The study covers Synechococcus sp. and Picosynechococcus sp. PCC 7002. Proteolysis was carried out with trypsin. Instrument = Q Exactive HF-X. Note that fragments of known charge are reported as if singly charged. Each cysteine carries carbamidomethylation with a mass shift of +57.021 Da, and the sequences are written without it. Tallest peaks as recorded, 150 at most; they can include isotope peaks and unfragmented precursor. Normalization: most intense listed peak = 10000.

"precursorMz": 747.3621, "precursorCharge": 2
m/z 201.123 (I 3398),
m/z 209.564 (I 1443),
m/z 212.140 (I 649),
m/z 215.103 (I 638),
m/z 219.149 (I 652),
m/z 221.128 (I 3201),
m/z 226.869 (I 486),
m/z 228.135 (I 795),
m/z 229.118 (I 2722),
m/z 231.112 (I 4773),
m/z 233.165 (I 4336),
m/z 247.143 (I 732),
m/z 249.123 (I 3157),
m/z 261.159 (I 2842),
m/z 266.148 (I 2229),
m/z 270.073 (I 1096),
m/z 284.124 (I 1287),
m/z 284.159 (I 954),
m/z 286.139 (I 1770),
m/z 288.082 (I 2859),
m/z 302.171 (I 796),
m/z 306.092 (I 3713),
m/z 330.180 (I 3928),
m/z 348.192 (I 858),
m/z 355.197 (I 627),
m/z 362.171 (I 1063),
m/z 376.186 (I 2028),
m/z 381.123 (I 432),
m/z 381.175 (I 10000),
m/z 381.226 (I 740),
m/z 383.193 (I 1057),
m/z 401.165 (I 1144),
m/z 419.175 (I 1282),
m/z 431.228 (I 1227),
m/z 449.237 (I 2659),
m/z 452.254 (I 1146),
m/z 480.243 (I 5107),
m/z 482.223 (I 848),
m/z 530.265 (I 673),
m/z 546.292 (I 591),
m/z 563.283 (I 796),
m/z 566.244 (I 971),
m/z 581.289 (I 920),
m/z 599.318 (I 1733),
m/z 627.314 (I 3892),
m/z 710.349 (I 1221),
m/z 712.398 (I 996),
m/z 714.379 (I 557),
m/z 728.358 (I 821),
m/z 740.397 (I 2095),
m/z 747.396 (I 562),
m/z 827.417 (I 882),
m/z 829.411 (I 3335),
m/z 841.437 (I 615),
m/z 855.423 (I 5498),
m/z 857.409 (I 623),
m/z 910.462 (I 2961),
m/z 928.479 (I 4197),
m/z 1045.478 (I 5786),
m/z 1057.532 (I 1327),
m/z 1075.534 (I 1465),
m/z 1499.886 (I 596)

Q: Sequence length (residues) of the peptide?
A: 14 residues in total.

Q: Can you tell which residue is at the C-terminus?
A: Aspartate, i.e. D.

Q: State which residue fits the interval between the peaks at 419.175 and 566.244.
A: They sit 147.069 apart, and that matches phenylalanine (F) (residue mass 147.068).

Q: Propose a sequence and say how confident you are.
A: FTVTPPADVFIDGD - very strong

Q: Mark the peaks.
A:
381.175: internal-PPAD
1045.478: y_10
480.243: internal-PPADV
231.112: b_2-H2O
233.165: internal-FI-CO
928.479: b_9
330.180: b_3-H2O
627.314: internal-PPADVF
306.092: y_3
201.123: internal-TV
829.411: b_8
221.128: a_2
249.123: b_2
910.462: b_9-H2O
288.082: y_3-H2O
261.159: internal-FI
229.118: internal-ID
449.237: b_4
266.148: internal-PPA
376.186: internal-FID
286.139: internal-ADV
1075.534: b_10
1057.532: b_10-H2O
284.124: internal-PAD
419.175: y_4
431.228: b_4-H2O
401.165: y_4-H2O
362.171: internal-DVF
383.193: internal-PADV
566.244: y_5
284.159: internal-TVT-H2O
348.192: b_3
302.171: internal-TVT
247.143: internal-VF
219.149: internal-VF-CO
215.103: internal-DV
546.292: b_5
714.379: b_7

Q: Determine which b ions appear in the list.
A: b2, b3, b4, b5, b7, b8, b9 and b10.